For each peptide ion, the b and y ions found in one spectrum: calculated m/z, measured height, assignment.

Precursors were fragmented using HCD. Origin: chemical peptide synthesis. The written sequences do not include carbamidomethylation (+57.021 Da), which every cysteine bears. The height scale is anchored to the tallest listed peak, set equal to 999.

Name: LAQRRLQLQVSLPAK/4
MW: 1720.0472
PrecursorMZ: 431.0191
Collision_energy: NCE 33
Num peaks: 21
147.113 320 y1
158.105 110 y3^2+
185.128 20 b2
218.150 260 y2
289.515 30 b7^3+
313.198 20 b5^2+
315.203 999 y3
369.740 30 b6^2+
369.896 40 b9^3+
428.287 150 y4
431.930 50 b11^3+
433.770 380 b7^2+
469.288 10 b4
490.312 400 b8^2+
515.319 220 y5
536.662 20 y14^3+
554.341 969 b9^2+
603.875 170 b10^2+
614.387 80 y6
625.389 100 b5
647.391 250 b11^2+

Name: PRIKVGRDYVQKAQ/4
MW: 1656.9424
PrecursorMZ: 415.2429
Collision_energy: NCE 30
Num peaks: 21
147.076 939 y1
218.114 390 y2
248.174 529 b4^2+
254.161 909 b2
297.708 300 b5^2+
308.191 440 b8^3+
346.208 330 y3
362.545 180 b9^3+
367.245 130 b3
395.568 300 b10^3+
438.254 589 b11^3+
461.783 639 b8^2+
474.267 619 y4
495.340 629 b4
504.632 380 b13^3+
520.970 190 y13^3+
532.778 919 y9^2+
543.314 929 b9^2+
582.312 689 y10^2+
592.849 689 b10^2+
656.878 999 b11^2+

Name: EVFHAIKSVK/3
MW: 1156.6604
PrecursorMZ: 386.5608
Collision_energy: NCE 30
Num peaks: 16
147.113 420 y1
167.110 20 y3^2+
229.118 20 b2
231.158 40 y4^2+
246.181 100 y2
287.700 40 y5^2+
323.218 160 y6^2+
333.213 420 y3
391.748 999 y7^2+
461.308 300 y4
465.282 599 y8^2+
506.285 100 b9^2+
514.816 50 y9^2+
574.392 160 y5
645.429 450 y6
782.488 40 y7

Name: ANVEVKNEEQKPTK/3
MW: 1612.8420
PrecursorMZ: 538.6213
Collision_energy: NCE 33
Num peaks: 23
147.113 110 y1
186.087 999 b2
248.160 60 y2
285.156 130 b3
301.187 20 y5^2+
345.213 509 y3
414.198 40 b4
473.308 100 y4
487.251 80 y8^2+
513.267 20 b5
551.299 370 y9^2+
600.833 609 y10^2+
635.325 20 b11^2+
665.354 799 y11^2+
714.888 889 y12^2+
730.409 100 y6
755.405 30 b7
771.910 190 y13^2+
859.452 80 y7
884.447 10 b8
973.495 270 y8
1101.590 70 y9
1200.658 20 y10

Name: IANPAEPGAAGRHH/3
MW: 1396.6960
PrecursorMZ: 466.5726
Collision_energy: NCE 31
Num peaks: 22
156.077 270 y1
185.128 430 b2
289.151 20 y5^2+
293.136 20 y2
299.171 160 b3
324.670 20 y6^2+
353.181 60 y7^2+
396.224 20 b4
401.707 739 y8^2+
466.228 120 y9^2+
501.747 120 y10^2+
506.258 100 y4
550.273 729 y11^2+
577.295 120 y5
596.304 10 b6
607.295 150 y12^2+
642.813 100 y13^2+
705.354 100 y7
802.407 999 y8
931.449 100 y9
1002.486 40 y10
1099.539 10 y11

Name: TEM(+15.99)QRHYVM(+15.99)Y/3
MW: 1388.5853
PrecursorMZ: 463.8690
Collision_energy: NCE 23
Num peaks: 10
182.081 230 y1
231.098 30 b2
329.117 40 y2
400.179 20 b6^2+
481.711 120 b7^2+
531.245 420 b8^2+
580.255 70 y8^2+
604.763 999 b9^2+
644.776 50 y9^2+
799.352 20 b6

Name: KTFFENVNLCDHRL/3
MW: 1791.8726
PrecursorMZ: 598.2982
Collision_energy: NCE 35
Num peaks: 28
132.102 140 y1
213.135 40 y3^2+
230.150 60 b2
288.203 110 y2
350.663 110 y5^2+
377.218 40 b3
407.205 100 y6^2+
425.262 999 y3
433.724 30 b7^2+
464.227 80 y7^2+
513.761 30 y8^2+
524.287 100 b4
540.289 200 y4
570.783 20 y9^2+
635.304 100 y10^2+
653.329 140 b5
700.320 679 y5
708.838 90 y11^2+
767.372 260 b6
782.372 50 y12^2+
813.404 340 y6
832.896 40 y13^2+
866.441 100 b7
927.447 430 y7
980.484 90 b8
1026.515 70 y8
1140.558 70 y9
1269.600 50 y10

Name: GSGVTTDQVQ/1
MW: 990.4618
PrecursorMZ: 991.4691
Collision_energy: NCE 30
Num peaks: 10
147.076 670 y1
246.145 670 y2
301.151 617 b4
374.203 383 y3
402.198 617 b5
590.278 308 y5
618.273 372 b7
691.326 393 y6
746.332 999 b8
845.400 765 b9

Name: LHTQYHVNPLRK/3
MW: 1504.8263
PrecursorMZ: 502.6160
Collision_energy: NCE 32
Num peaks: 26
147.113 100 y1
251.150 909 b2
257.179 60 y4^2+
303.214 30 y2
314.200 40 y5^2+
352.198 60 b3
363.735 60 y6^2+
390.693 280 b6^2+
416.298 20 y3
432.264 200 y7^2+
440.227 50 b7^2+
480.257 50 b4
513.351 669 y4
513.796 210 y8^2+
577.825 70 y9^2+
602.317 30 b10^2+
627.394 779 y5
628.349 999 y10^2+
643.320 120 b5
680.368 30 b11^2+
696.878 160 y11^2+
726.462 430 y6
780.379 160 b6
863.521 170 y7
1026.584 120 y8
1154.643 10 y9

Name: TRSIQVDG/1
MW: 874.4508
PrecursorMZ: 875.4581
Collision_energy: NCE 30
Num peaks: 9
191.066 40 y2
258.156 80 b2
345.188 50 b3
418.193 60 y4
458.272 90 b4
586.331 40 b5
685.399 60 b6
774.410 70 y7
800.426 999 b7